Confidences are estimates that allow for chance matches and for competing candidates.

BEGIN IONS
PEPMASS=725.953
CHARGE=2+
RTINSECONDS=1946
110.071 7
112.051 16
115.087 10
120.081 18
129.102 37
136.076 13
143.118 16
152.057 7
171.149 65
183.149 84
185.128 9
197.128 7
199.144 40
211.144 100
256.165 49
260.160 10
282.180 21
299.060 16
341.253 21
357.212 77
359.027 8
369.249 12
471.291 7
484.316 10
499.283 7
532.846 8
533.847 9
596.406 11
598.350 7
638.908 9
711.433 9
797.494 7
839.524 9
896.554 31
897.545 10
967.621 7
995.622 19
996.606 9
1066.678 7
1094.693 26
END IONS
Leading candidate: VVGIKVDKGVVPLAG - near certain
Modified residues: none
Elemental formula: C67H119N17O18
Calculated mass: 1449.8919 Da
Intensity explained: 72%
Measured neutral mass: 1449.891 Da
Stretches of unproven order: K5-V6, K8-G9, L13-G15
Assigned peaks:
m/z 260.160: y3 +LAG
m/z 357.212: y4 +P
m/z 199.144: b2 +VV
m/z 256.165: b3 +G
m/z 369.249: b4 +I
m/z 596.406: b6 +KV
m/z 711.433: b7 +D
m/z 896.554: b9 +KG
m/z 995.622: b10 +V
m/z 1094.693: b11 +V
m/z 171.149: a2
m/z 341.253: a4
m/z 967.621: a10
m/z 183.149: internal-PL-CO
m/z 185.128: internal-LA
m/z 197.128: internal-VP
m/z 211.144: internal-PL
m/z 282.180: internal-PLA
m/z 471.291: internal-KVDK

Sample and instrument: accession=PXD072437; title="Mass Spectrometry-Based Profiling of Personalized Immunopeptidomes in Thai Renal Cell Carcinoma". Source organism: Homo sapiens. Sample conditions: material: kidney tumour tissue; clinical group: renal cell carcinoma; extract: HLA class I immunopeptides (W6/32 immunoprecipitation); fraction: 4. Keep in mind that nobody digested this sample with a protease before measuring it. Source instrument: Q Exactive HF.